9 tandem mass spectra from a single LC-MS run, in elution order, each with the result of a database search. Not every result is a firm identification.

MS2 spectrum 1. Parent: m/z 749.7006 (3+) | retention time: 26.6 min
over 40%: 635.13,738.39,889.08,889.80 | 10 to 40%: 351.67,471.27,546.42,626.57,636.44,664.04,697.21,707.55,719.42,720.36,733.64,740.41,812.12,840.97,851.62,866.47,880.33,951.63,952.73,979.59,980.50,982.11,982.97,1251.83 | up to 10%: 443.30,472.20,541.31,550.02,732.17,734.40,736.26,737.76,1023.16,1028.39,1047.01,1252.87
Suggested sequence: GARGEPGPSGLP(ox)GPP(ox)GERGGP(ox)GSR
Match confidence: unlikely, 35%
Ions assigned: y7(2+) 351.67 | a5 443.30 | b5 471.27 | b5+i 472.20 | y6 546.42 | y11(2+) 550.02 | y13(2+) 635.13 | y15(2+) 720.36 | y17(2+) 812.12 | b18(2+) 851.62 | b10 866.47 | b19(2+) or y19-H2O(2+) 880.33 | y19(2+) 889.08 | a11 951.63 | b11 979.59 | b11+i 980.50 | y21(2+) 982.11

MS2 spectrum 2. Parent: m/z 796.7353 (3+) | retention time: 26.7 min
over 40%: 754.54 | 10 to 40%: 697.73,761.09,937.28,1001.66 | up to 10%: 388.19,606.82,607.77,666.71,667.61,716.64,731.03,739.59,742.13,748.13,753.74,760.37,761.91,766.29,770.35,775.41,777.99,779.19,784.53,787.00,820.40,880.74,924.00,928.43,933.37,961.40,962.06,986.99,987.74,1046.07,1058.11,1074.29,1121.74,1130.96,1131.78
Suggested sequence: GAP(ox)GPAGPKGSPGEAGRP(ox)GEAGLP(ox)GAK
Match confidence: unlikely, 35%
Ions assigned: y4 388.19 | y13(2+) 606.82 | y23(3+) 697.73 | b17(2+) 731.03 | y25(3+) 754.54 | y18(2+) 820.40 | y10 928.43 | y24(2+) 1074.29

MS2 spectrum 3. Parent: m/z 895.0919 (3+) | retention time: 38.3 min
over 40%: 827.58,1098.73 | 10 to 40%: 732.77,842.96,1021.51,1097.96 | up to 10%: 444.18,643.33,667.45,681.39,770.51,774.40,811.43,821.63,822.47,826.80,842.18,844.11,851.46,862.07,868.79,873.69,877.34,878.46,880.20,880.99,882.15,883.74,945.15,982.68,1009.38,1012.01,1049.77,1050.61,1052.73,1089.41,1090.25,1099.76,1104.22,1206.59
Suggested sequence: no reliable match

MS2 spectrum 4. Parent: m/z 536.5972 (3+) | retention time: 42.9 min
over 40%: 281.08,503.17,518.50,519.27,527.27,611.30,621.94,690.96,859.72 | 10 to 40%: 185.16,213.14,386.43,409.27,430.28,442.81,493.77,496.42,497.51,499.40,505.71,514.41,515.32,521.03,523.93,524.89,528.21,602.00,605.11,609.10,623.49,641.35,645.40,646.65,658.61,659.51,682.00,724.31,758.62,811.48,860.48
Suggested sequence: LNVK(cam)NEELDAM(ox)MK
Match confidence: unlikely, 15%
Lower-ranked matches: LNVKNEE(cam)LDAM(ox)MK (unlikely, 10%); LNVKNE(cam)ELDAM(ox)MK (unlikely, 5%); LNVKNE(cam)ELDAMM(ox)K (unlikely, 5%)
Positional isomers that this scan does not fully resolve.
Ions assigned (top candidate): y3(2+) 213.14 | b7(2+) 442.81 | y4 496.42 | b8(2+) 499.40 | y5 611.30 | y10(2+) 641.35 | y11-H2O(2+) 682.00 | y11(2+) 690.96 | y6 724.31

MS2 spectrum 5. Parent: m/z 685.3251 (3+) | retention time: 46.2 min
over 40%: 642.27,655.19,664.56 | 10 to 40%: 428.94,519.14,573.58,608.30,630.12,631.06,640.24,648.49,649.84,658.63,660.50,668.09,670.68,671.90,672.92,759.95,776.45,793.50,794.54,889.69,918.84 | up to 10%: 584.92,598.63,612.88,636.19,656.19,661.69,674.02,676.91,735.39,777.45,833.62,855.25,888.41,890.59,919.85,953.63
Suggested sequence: unassigned

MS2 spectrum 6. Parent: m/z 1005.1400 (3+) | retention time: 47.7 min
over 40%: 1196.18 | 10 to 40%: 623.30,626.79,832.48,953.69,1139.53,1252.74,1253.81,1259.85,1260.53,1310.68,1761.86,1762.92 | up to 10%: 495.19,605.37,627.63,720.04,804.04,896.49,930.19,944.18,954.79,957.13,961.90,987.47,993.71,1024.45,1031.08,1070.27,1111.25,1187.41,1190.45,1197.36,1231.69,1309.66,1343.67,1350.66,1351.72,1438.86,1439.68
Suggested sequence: GPP(ox)GAVGAP(ox)GPQGFQGPAGEP(ox)GEP(ox)GQTGPAGPR
Match confidence: unlikely, 30%
Ions assigned: b6 495.19 | b8-H2O 605.37 | b8 623.30 | y13(2+) 626.79 | y15(2+) 720.04 | y17(2+) 804.04 | y18(2+) 832.48 | y19(2+) 896.49 | y10 953.69 | y10+i 954.79 | b23(2+) 1031.08 | y23(2+) 1111.25 | y12 1139.53 | y25-H2O(2+) or y25-NH3(2+) 1187.41 | y25(2+) 1196.18 | y26(2+) 1231.69 | y13 1252.74 | y13+i 1253.81 | y27(2+) 1260.53 | y28(2+) 1309.66 | b15 1350.66 | b15+i 1351.72 | y15 1438.86 | y15+i 1439.68 | b20 1761.86 | b20+i 1762.92

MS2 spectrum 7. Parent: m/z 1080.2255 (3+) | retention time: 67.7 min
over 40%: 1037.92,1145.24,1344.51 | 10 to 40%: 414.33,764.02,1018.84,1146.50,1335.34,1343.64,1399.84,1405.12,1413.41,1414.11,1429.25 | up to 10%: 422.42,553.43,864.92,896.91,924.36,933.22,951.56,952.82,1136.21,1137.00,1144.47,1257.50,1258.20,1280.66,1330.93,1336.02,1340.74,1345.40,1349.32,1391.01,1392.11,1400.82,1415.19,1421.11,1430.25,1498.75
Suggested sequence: EGPVGLP(ox)GIDGRP(ox)GPIGPAGPRGEAGNIGFP(ox)GPK
Match confidence: unlikely, 35%
Ions assigned: y4 414.33 | b5-H2O 422.42 | b6 553.43 | b10 951.56 | y22(2+) 1037.92 | b12-H2O 1146.50 | b29-H2O(2+) 1330.93 | y28(2+) 1343.64 | b30-NH3(2+) 1405.12 | b30(2+) 1413.41 | b32(2+) 1498.75

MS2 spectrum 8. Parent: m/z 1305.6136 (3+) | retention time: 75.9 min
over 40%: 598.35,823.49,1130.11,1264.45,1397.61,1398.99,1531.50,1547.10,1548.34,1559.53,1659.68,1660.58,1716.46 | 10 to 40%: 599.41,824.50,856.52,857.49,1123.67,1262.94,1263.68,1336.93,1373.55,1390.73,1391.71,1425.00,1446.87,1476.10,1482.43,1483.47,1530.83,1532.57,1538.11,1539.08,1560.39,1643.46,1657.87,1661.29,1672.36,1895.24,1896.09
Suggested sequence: GRTGDSGPAGPP(ox)GPP(ox)GPP(ox)GPP(ox)GPPSGGYDFSFLPQPPQEK
Match confidence: unlikely, 30%
Ions assigned: y5 598.35 | y5+i 599.41 | y7 823.49 | y7+i 824.50 | b10 856.52 | b10+i 857.49 | b13 1123.67 | y24(2+) 1262.94 | b30(2+) or b16-NH3 1373.55 | b16 1390.73 | y28(2+) 1425.00 | b33(2+) 1547.10 | b19 1657.87 | b35(2+) 1659.68

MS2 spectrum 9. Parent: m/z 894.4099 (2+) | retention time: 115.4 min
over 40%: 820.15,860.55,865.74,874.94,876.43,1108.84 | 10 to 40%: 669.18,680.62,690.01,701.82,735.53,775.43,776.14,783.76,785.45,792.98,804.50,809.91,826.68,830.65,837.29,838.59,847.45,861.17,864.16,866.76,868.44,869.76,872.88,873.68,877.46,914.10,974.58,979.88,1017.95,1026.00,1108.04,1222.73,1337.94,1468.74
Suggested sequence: (carb)-AISDELDHALNDMTSI
Match confidence: likely, 80%
Ions assigned: y7-H2O 775.43 | b14(2+) 785.45 | y8-NH3 847.45 | y8 864.16 | b10 1108.84 | b11 1222.73 | b13 1468.74

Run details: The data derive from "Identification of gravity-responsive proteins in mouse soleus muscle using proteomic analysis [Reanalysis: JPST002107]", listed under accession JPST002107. Derived from Mus musculus. Enzyme: trypsin. The peptides were measured on LTQ Orbitrap Elite. Fragment masses are of low resolution, good to about 0.5 m/z.